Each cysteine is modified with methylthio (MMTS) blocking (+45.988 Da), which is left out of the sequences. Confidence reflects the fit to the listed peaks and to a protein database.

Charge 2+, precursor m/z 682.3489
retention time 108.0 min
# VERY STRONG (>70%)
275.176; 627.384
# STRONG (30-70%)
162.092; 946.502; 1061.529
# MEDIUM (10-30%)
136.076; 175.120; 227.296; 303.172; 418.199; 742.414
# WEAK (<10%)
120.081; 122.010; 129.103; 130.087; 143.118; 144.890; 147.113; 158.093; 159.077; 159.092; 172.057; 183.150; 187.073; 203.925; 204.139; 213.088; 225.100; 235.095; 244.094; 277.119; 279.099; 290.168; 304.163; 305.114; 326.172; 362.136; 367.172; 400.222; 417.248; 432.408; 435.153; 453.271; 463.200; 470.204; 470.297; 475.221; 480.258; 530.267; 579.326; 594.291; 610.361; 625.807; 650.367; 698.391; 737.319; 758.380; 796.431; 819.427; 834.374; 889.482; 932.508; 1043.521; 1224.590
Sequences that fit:
#1 [Delta:H(2)C(2)]-LYDGFDPILER, 0.85
#2 other, 0.15
Error: +0.9 ppm
Matched intensity: 68%
Bond coverage: 10 of 10
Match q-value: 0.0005
Protein match: Sucrose-phosphate synthase 1 (SPS1, Q94BT0)
Organism: Arabidopsis thaliana
Precursor neutral mass: 1362.683 Da
Annotated peaks:
* 627.38 = y5
* 275.18 = a2
* 1061.53 = y9
* 946.50 = y8
* 136.08 = Imm-Y
* 303.17 = b2
* 418.20 = b3
* 175.12 = y1
* 742.41 = y6
* 120.08 = Imm-F
* 475.22 = b4
* 417.25 = y3
* 889.48 = y7
* 1043.52 = y9-H2O
* 1224.59 = y10
* 610.36 = y5-NH3
* 279.10 = YD internal
* 304.16 = y2
* 158.09 = y1-NH3
* 435.15 = DGFD internal
* 737.32 = b6
* 326.17 = DPI internal
* 400.22 = y3-NH3
* 834.37 = b7
* 213.09 = DP internal
* 453.27 = PILE internal

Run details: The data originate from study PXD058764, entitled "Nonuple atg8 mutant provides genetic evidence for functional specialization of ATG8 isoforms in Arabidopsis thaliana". The sample was taken from Arabidopsis thaliana. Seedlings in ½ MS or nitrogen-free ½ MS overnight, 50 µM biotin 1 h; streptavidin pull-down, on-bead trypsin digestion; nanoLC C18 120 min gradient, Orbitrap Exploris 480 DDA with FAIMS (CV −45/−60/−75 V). Experimental condition: strain: Col-0; material: seedlings, 7-day-old; extract: streptavidin pull-down of biotinylated proteins, on-bead trypsin digest. The digesting enzyme was trypsin. Recorded with HCD fragmentation (instrument: Orbitrap Exploris 480).